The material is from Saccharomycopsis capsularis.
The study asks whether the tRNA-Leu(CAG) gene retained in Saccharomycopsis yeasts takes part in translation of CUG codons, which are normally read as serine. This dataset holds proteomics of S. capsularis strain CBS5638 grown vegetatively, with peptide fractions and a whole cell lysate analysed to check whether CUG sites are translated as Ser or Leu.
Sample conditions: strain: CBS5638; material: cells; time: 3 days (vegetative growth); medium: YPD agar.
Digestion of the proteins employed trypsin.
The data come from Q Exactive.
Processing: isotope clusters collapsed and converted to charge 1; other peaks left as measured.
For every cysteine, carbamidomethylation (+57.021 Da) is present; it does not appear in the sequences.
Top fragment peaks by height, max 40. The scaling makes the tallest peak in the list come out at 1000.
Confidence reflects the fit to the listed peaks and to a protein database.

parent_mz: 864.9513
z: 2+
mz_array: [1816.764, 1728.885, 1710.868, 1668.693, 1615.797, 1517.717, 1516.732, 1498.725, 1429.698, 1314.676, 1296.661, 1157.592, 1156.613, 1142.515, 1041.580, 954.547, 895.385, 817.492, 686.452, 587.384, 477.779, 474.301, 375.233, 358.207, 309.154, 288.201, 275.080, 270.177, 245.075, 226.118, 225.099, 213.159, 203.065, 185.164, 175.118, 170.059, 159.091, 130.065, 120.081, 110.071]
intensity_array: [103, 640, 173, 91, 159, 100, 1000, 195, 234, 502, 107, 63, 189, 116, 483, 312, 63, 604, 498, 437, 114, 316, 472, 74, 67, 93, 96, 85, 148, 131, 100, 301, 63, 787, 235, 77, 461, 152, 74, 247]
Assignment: LVSDGTDSHMVLVSLR
Certainty: 0.99
Modifications: none
Theoretical neutral mass: 1727.8876 Da
Mass error: +0.2 ppm
Intensity explained: 81%
Bonds covered: 14 of 15
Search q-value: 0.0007
Fragment annotation: 175.118 = y1 +R | 288.201 = y2 +L | 375.233 = y3 +S | 474.301 = y4 +V | 587.384 = y5 +L | 686.452 = y6 +V | 817.492 = y7 +M | 954.547 = y8 +H | 477.779 = y8^2+ | 1041.580 = y9 +S | 1156.613 = y10 +D | 1314.676 = y12 +GT | 1429.698 = y13 +D | 1516.732 = y14 +S | 1615.797 = y15 +V | 213.159 = b2 +LV | 1142.515 = b11 | 358.207 = y3-NH3 | 1296.661 = y12-H2O | 1498.725 = y14-H2O | 185.164 = a2 | 1728.885 = precursor | 203.065 = internal SD | 225.099 = internal SH | 110.071 = H immonium